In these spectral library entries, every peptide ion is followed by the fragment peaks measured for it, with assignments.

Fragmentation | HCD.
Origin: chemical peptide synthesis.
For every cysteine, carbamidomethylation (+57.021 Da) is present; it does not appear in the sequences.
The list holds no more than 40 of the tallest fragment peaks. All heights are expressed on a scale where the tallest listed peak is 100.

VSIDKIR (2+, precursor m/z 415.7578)
MZ: 111.0916 int: 2
MZ: 114.0913 int: 2
MZ: 129.1022 int: 16
MZ: 141.1021 int: 2
MZ: 155.1180 int: 2
MZ: 158.0923 int: 2 label: y1-NH3+
MZ: 159.1127 int: 22 label: a2+
MZ: 169.0966 int: 2 label: b2-H2O+
MZ: 173.1283 int: 52 label: int(SI-CO)
MZ: 175.1187 int: 34 label: y1+
MZ: 183.1132 int: 2 label: int(SI-H2O)
MZ: 187.1075 int: 12 label: b2+
MZ: 201.1231 int: 8 label: int(SI)
MZ: 226.1182 int: 8
MZ: 229.1179 int: 2 label: int(ID)
MZ: 244.1288 int: 14 label: int(DK)
MZ: 266.1659 int: 5 label: y4++
MZ: 271.1760 int: 4 label: y2-NH3+
MZ: 288.2025 int: 12 label: y2+
MZ: 316.1500 int: 3 label: int(SID)
MZ: 322.7078 int: 7 label: y5++
MZ: 339.2011 int: 3
MZ: 357.2135 int: 6 label: int(IDK)
MZ: 366.2236 int: 13 label: y6++
MZ: 382.2476 int: 2
MZ: 399.2708 int: 8 label: y3-NH3+
MZ: 444.2424 int: 2 label: int(SIDK)
MZ: 470.2984 int: 3 label: int(IDKI)
MZ: 497.2689 int: 2
MZ: 513.3116 int: 2 label: y4-H2O+
MZ: 514.2977 int: 13 label: y4-NH3+
MZ: 531.3242 int: 100 label: y4+
MZ: 539.3160 int: 2
MZ: 557.3281 int: 4
MZ: 627.3811 int: 4 label: y5-NH3+
MZ: 644.4081 int: 34 label: y5+
MZ: 713.4292 int: 5 label: y6-H2O+
MZ: 714.4163 int: 8 label: y6-NH3+
MZ: 731.4399 int: 71 label: y6+
MZ: 741.4263 int: 2
Chance of being right: 99%

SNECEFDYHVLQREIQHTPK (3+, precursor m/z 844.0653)
MZ: 157.0614 int: 5
MZ: 185.0556 int: 6 label: b2-NH3+
MZ: 202.0825 int: 28 label: b2+
MZ: 244.1656 int: 24 label: y2+
MZ: 290.0800 int: 5 label: int(EC)
MZ: 314.0981 int: 9 label: b3-NH3+
MZ: 331.1254 int: 17 label: b3+
MZ: 345.2128 int: 5 label: y3+
MZ: 491.1549 int: 6 label: b4+
MZ: 620.1953 int: 6 label: b5+
MZ: 625.3583 int: 9 label: y10++
MZ: 674.8870 int: 5 label: y11++
MZ: 734.0267 int: 12 label: y17+++
MZ: 743.4216 int: 13 label: y12++
MZ: 771.0361 int: 21
MZ: 777.0394 int: 21 label: y18+++
MZ: 815.0573 int: 9 label: y19+++
MZ: 815.3933 int: 22 label: y19+++ 13C
MZ: 816.4233 int: 8
MZ: 818.7100 int: 13
MZ: 824.9479 int: 23 label: y13++
MZ: 826.3795 int: 7
MZ: 832.3923 int: 17
MZ: 834.9161 int: 8
MZ: 838.0656 int: 41 label: precursor-H2O+++
MZ: 838.3922 int: 100 label: precursor-NH3+++
MZ: 882.4633 int: 24 label: y14++
MZ: 946.9987 int: 7 label: y15-H2O++
MZ: 955.9984 int: 40 label: y15++
MZ: 1011.5104 int: 6 label: y16-H2O++
MZ: 1020.5193 int: 39 label: y16++
MZ: 1091.5375 int: 8 label: y17-H2O++
MZ: 1092.0240 int: 12 label: y17-NH3++
MZ: 1100.5365 int: 59 label: y17++
MZ: 1135.5122 int: 8 label: b18-NH3++
MZ: 1144.0184 int: 12 label: b18++
MZ: 1156.0593 int: 8 label: y18-H2O++
MZ: 1165.0636 int: 34 label: y18++
MZ: 1166.0360 int: 15
MZ: 1227.5707 int: 10
Chance of being right: 99%

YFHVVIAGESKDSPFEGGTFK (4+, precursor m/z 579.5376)
MZ: 110.0711 int: 44 label: imm H
MZ: 120.0806 int: 95 label: imm F
MZ: 129.1021 int: 100 label: y1-H2O+
MZ: 136.0754 int: 72 label: imm Y
MZ: 147.1128 int: 45 label: y1+
MZ: 157.1331 int: 19 label: int(IA-CO)
MZ: 169.0963 int: 20
MZ: 171.1123 int: 24
MZ: 173.1282 int: 24
MZ: 175.1183 int: 22
MZ: 183.1486 int: 33
MZ: 185.1281 int: 19 label: int(IA)
MZ: 199.1801 int: 43
MZ: 201.1231 int: 27
MZ: 211.1436 int: 18
MZ: 215.1383 int: 18
MZ: 227.1753 int: 31
MZ: 284.1963 int: 28 label: int(VIA)
MZ: 294.1813 int: 21 label: y2+
MZ: 448.1927 int: 38 label: b3+
MZ: 449.2021 int: 18
MZ: 509.2690 int: 54 label: y5+
MZ: 547.2621 int: 41 label: b4+
MZ: 620.3053 int: 18 label: y6-H2O+
MZ: 638.3087 int: 37 label: y6+
MZ: 646.3326 int: 51 label: b5+
MZ: 648.3251 int: 25
MZ: 660.3458 int: 23
MZ: 679.3594 int: 25
MZ: 708.3577 int: 18 label: b13-H2O++
MZ: 717.3589 int: 42 label: b13++
MZ: 730.3752 int: 18
MZ: 734.3450 int: 19 label: y14-H2O++
MZ: 743.3569 int: 23 label: y14++
MZ: 753.4216 int: 22
MZ: 759.4095 int: 24 label: b6+
MZ: 761.4098 int: 33
MZ: 778.8673 int: 29 label: y15++
MZ: 812.9373 int: 53
MZ: 862.9672 int: 19
Chance of being right: 99%

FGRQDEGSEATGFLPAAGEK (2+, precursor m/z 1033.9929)
MZ: 120.0807 int: 19 label: imm F
MZ: 129.1022 int: 20 label: y1-H2O+
MZ: 130.0858 int: 8 label: y1-NH3+
MZ: 147.1129 int: 17 label: y1+
MZ: 169.0965 int: 12 label: int(PA)
MZ: 240.1334 int: 19 label: int(PAA)
MZ: 258.1450 int: 9 label: y2-H2O+
MZ: 276.1553 int: 6 label: y2+
MZ: 297.1551 int: 9 label: int(PAAG)
MZ: 301.1860 int: 10
MZ: 333.1757 int: 29 label: y3+
MZ: 392.2302 int: 6
MZ: 398.1997 int: 6
MZ: 404.2131 int: 31 label: y4+
MZ: 409.2542 int: 7
MZ: 426.1986 int: 14 label: int(PAAGE)
MZ: 444.2093 int: 8
MZ: 475.2490 int: 6 label: y5+
MZ: 526.2995 int: 6
MZ: 554.2936 int: 7 label: y6-H2O+
MZ: 572.3042 int: 100 label: y6+
MZ: 604.2817 int: 23 label: b5+
MZ: 609.2591 int: 8 label: b12-H2O++
MZ: 618.2707 int: 9 label: b12++
MZ: 685.3805 int: 12 label: y7+
MZ: 733.3253 int: 15 label: b6+
MZ: 905.5195 int: 25
MZ: 978.4279 int: 7 label: a9+
MZ: 1006.4213 int: 15 label: b9+
MZ: 1016.5809 int: 7
MZ: 1077.4740 int: 7 label: b10+
MZ: 1150.5006 int: 7
MZ: 1235.5359 int: 19 label: b12+
MZ: 1236.5104 int: 6
MZ: 1354.5974 int: 28 label: a13+
MZ: 1382.6025 int: 27 label: b13+
MZ: 1383.5880 int: 9
MZ: 1467.6868 int: 72 label: a14+
MZ: 1495.6815 int: 28 label: b14+
MZ: 1706.7981 int: 8 label: y17+
Chance of being right: 99%